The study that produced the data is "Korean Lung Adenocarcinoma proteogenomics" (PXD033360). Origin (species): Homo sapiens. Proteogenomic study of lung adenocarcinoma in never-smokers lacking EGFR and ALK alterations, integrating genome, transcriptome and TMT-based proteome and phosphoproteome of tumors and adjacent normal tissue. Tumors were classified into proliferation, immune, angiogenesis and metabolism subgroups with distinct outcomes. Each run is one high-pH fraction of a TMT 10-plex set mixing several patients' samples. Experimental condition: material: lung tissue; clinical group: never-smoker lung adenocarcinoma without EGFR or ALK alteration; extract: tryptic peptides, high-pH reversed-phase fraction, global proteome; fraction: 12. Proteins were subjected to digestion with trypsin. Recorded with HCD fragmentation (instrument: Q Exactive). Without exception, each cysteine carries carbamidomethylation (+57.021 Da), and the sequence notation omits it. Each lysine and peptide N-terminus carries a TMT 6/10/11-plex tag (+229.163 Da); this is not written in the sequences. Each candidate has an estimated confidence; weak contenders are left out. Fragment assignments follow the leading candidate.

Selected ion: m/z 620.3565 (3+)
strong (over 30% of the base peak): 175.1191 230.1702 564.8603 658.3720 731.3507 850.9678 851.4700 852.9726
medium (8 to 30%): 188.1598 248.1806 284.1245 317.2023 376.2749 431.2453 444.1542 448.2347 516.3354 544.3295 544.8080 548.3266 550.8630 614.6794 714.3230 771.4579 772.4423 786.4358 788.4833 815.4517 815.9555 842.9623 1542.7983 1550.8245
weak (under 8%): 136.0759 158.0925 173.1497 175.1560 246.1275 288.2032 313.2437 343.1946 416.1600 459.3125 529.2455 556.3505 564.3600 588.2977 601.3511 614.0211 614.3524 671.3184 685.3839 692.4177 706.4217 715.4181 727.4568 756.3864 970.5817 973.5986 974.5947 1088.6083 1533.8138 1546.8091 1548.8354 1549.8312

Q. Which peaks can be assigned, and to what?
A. 158.0925: y1-NH3+ | 175.1191: y1+ | 230.1702: tag ion | 284.1245: int PGE | 288.2032: y2+ | 317.2023: b1+ | 431.2453: b2+ | 444.1542: int PGEC | 448.2347: y3+ | 516.3354: a3+ | 544.3295: b3+ | 544.8080: y7++ | 556.3505: b6-NH3++ | 564.8603: b6++ | 601.3511: y8++ | 614.3524: prec-H2O+++ | 614.6794: prec-NH3+++ | 658.3720: b4+ | 706.4217: b9++ | 714.3230: y6-NH3+ | 731.3507: y6+ | 771.4579: b5+ | 786.4358: b10++ | 1088.6083: y7+

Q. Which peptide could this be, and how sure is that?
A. SNLNLKPGECLR
Certainty: near certain, 99%

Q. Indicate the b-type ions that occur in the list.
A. b1, b2, b3, b4, b5, b6, b9 and b10.

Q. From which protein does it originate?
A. Galectin-1 (LGALS1, P09382), residues 8 to 19.

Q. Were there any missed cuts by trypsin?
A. It has none.